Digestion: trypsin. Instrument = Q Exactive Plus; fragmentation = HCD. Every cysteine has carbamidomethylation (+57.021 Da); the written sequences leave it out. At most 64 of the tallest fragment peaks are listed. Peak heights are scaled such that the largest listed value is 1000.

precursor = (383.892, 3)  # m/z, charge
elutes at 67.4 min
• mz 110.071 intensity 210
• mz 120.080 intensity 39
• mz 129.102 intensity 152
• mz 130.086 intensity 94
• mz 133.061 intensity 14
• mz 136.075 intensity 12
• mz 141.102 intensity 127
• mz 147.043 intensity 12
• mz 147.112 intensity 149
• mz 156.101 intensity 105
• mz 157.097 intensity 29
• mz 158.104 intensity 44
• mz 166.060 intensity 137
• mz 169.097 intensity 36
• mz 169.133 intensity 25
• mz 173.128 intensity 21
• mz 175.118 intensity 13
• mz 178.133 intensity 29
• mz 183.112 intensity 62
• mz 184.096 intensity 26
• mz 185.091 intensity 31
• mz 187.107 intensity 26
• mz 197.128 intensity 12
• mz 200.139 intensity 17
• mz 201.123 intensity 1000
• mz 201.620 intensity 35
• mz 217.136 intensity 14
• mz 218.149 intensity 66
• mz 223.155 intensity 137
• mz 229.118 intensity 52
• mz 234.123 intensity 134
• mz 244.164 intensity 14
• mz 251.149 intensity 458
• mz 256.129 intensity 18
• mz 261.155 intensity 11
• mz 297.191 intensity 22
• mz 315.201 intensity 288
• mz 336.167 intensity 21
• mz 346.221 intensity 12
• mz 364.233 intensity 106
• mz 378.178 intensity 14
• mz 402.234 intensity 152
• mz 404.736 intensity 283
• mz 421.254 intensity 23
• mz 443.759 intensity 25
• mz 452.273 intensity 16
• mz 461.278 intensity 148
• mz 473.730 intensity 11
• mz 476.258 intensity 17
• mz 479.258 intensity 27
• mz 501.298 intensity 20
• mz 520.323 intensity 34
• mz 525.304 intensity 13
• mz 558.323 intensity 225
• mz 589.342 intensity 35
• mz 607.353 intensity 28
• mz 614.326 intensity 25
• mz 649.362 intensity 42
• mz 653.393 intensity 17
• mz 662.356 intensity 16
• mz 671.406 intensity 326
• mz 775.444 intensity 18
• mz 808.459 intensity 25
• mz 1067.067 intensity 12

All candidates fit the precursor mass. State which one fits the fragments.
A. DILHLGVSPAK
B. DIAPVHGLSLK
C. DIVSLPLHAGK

Answer: A
Counting the matched b and y ions gives 15 for A, 3 for B and 3 for C.

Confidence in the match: confident, 99%
Assignments:
m/z 110.071: imm(H)
m/z 129.102: y1-H2O
m/z 130.086: y1-NH3
m/z 141.102: internal PA-CO
m/z 147.112: y1
m/z 157.097: internal GV
m/z 158.104: y3²⁺
m/z 169.097: internal PA
m/z 185.091: internal SP
m/z 187.107: internal VS
m/z 200.139: y2-H2O
m/z 201.123: a2
m/z 201.620: y4²⁺
m/z 218.149: y2
m/z 223.155: internal LH-CO
m/z 229.118: b2
m/z 251.149: internal LH
m/z 256.129: internal SPA
m/z 297.191: y3-H2O
m/z 315.201: y3
m/z 364.233: internal ILH
m/z 402.234: y4
m/z 404.736: y8²⁺
m/z 421.254: internal LHLG
m/z 452.273: y9-H2O²⁺
m/z 461.278: y9²⁺
m/z 479.258: b4
m/z 501.298: y5
m/z 558.323: y6
m/z 649.362: b6
m/z 653.393: y7-H2O
m/z 671.406: y7
m/z 808.459: y8